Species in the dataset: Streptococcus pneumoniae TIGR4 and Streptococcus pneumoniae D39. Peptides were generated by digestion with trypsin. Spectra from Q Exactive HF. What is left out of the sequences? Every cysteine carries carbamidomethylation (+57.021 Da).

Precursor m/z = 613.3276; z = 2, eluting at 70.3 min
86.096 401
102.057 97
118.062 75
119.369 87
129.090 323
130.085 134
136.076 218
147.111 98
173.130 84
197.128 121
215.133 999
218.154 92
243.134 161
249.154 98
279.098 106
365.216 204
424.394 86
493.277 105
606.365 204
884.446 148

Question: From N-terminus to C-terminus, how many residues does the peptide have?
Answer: It has 10 residues.

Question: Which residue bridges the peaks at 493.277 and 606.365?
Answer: It works out to 113.088, which fits leucine or isoleucine (L/I) (residue mass 113.084).

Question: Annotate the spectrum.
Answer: 147.111 y1, 218.154 y2, 365.216 y3, 493.277 y4, 606.365 y5, 884.446 y7, 243.134 b2, 130.085 y1-NH3, 102.057 a1, 279.098 internal-DY, 86.096 immonium L/I, 136.076 immonium Y

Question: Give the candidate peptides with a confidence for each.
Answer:
- EIVDYIQFAK (99%)

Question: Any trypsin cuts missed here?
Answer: No, none.

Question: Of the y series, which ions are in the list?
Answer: y1, y2, y3, y4, y5 and y7.